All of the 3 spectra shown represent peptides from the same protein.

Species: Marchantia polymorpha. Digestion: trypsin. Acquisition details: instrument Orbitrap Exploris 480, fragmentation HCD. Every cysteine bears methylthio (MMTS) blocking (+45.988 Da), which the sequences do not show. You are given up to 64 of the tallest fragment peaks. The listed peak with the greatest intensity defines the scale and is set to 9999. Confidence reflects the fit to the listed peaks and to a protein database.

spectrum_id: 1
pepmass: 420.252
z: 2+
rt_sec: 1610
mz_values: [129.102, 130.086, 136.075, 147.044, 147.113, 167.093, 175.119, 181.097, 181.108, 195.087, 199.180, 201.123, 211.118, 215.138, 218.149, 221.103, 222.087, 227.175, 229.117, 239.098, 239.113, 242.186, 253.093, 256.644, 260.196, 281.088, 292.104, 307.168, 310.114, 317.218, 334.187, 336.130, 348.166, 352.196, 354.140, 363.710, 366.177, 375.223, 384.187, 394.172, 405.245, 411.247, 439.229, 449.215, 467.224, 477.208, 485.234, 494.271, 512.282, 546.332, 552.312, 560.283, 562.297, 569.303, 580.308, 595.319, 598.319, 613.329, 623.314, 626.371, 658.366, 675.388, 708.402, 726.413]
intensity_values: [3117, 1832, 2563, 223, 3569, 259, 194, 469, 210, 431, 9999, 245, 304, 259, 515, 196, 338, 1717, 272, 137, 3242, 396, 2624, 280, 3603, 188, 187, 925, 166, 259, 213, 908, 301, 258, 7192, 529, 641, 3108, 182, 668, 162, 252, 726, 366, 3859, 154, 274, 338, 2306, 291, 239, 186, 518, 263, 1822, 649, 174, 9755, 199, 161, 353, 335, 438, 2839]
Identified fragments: y1-H2O at 129.102, y1-NH3 at 130.086, y1 at 147.113, a2 at 199.180, internal-DL-CO at 201.123, internal-TH-CO at 211.118, internal-IT at 215.138, internal-TH-H2O at 221.103, b2 at 227.175, internal-DL at 229.117, internal-TH at 239.113, y2-H2O at 242.186, internal-HD at 253.093, y4(2+) at 256.644, y2 at 260.196, y5(2+) at 307.168, internal-ITH-H2O at 334.187, internal-THD-H2O at 336.130, internal-ITH at 352.196, internal-THD at 354.140, y6(2+) at 363.710, internal-HDL at 366.177, y3 at 375.223, p-H2O(2+) at 411.247, internal-ITHD at 467.224, y4-H2O at 494.271, y4 at 512.282, a5 at 552.312, b5-H2O at 562.297, b5 at 580.308, y5-H2O at 595.319, y5 at 613.329, b6-H2O at 675.388, y6-H2O at 708.402, y6 at 726.413
Shortlist:
1. LITHDLK	confident

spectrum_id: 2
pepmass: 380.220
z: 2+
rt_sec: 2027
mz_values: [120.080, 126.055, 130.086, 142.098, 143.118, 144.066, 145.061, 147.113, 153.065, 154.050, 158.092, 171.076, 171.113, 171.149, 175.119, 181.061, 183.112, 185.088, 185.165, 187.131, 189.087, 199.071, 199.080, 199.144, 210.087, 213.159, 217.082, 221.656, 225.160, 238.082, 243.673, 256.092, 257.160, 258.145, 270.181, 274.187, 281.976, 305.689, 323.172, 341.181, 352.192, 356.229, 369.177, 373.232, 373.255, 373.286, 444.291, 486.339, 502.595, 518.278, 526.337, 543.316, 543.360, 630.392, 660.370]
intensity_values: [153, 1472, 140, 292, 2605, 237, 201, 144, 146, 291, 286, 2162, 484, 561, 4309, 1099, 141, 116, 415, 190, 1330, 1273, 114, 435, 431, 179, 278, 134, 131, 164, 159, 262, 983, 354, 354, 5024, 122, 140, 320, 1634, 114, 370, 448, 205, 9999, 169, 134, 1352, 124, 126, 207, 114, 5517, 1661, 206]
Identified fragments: internal-GL-CO at 143.118, internal-SG at 145.061, y1-NH3 at 158.092, internal-GL at 171.113, internal-VV-CO at 171.149, y1 at 175.119, internal-LV-CO at 185.165, a2 at 189.087, b2-H2O at 199.071, internal-VV at 199.144, internal-LV at 213.159, b2 at 217.082, y4(2+) at 243.673, b3-H2O at 256.092, y2-NH3 at 257.160, internal-SGL at 258.145, internal-GLV at 270.181, y2 at 274.187, y3-NH3 at 356.229, b4-H2O at 369.177, y3 at 373.255, y4 at 486.339, y5-NH3 at 526.337, y5 at 543.360, y6 at 630.392
Shortlist:
1. ESGLVVR	confident

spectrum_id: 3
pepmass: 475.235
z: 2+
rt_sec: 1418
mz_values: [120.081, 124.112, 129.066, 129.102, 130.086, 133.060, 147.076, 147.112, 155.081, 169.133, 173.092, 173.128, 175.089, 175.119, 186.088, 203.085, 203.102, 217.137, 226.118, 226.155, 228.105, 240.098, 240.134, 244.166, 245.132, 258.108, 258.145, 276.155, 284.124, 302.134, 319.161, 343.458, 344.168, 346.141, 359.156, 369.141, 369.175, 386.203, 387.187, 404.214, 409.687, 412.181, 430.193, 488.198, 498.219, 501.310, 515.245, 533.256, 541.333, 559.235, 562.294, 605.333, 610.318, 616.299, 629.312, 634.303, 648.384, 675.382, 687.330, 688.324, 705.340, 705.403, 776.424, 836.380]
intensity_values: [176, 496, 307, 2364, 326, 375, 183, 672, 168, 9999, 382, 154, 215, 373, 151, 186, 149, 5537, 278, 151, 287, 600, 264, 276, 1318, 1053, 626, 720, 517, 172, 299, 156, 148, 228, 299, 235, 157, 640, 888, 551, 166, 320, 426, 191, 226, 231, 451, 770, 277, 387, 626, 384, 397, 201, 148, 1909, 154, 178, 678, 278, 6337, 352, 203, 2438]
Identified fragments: y1-H2O at 129.102, y1-NH3 at 130.086, y1 at 147.112, internal-AT-H2O at 155.081, internal-AT at 173.092, internal-MA-CO at 175.089, internal-MA at 203.085, a2 at 217.137, internal-EQ-H2O at 240.098, b2 at 245.132, internal-EQ at 258.108, y2-H2O at 258.145, y2 at 276.155, internal-ATE-H2O at 284.124, internal-ATE at 302.134, y6-H2O(2+) at 344.168, internal-TEQ at 359.156, y3-H2O at 386.203, y3-NH3 at 387.187, y3 at 404.214, y7-H2O(2+) at 409.687, internal-ATEQ at 430.193, internal-TEQE at 488.198, y4-H2O at 515.245, y4 at 533.256, y5-H2O at 616.299, y5 at 634.303, y6-H2O at 687.330, y6 at 705.340, y7 at 836.380
Shortlist:
1. LMATEQEK	confident

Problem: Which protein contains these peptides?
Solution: Uncharacterized protein (AXG93_3384s1030, A0A176WEW8).

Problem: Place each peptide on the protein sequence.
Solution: ESGLVVR (57-63), LITHDLK (794-800), LMATEQEK (1221-1228).

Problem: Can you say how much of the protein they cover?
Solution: The covered part amounts to 22 of 1279 residues (2%).